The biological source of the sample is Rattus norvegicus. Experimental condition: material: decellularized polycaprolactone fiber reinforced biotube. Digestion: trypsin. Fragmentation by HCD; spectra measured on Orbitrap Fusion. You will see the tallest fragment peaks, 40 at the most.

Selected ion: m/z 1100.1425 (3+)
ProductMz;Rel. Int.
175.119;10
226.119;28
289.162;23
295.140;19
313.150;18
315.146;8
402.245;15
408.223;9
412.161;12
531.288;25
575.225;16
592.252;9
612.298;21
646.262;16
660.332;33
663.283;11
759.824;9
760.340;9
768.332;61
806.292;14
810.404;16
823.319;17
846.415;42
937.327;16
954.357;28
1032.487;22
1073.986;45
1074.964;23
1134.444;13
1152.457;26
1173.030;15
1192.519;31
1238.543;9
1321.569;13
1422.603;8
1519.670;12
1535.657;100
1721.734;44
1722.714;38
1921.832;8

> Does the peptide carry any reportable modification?
Yes. Modification(s): carbamidomethylation on C6, oxidation on P16 and carbamidomethylation on C19.

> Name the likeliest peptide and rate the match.
- QWNYAC(+57.02)MPTPQSLGEP(+15.99)TEC(+57.02)WWEEINR - 99%

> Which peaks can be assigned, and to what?
mz,ion
175.119,y1
226.119,int PQ
289.162,y2
295.140,int PQS-H2O
313.150,int PQS
315.146,b2
402.245,y3
412.161,b3-NH3
531.288,y4
575.225,b4-NH3
592.252,b4
612.298,int PQSLGE
646.262,b5-NH3
660.332,y5
663.283,b5
759.824,y11-NH3^2+
768.332,y11^2+
806.292,b6-NH3
823.319,b6
846.415,y6
937.327,b7-NH3
954.357,b7
1032.487,y7
1073.986,y17^2+
1134.444,b9-H2O
1152.457,b9
1173.030,y19^2+
1192.519,y8
1238.543,y20^2+
1321.569,y9
1422.603,y10
1535.657,y11
1721.734,y13
1921.832,y15

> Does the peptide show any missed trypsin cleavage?
None were missed.

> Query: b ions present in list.
b2, b4, b5, b6, b7 and b9.

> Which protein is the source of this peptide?
Dermatopontin (Predicted), isoform CRA_a (Dpt, A0A096MJF1), residues 73 to 98.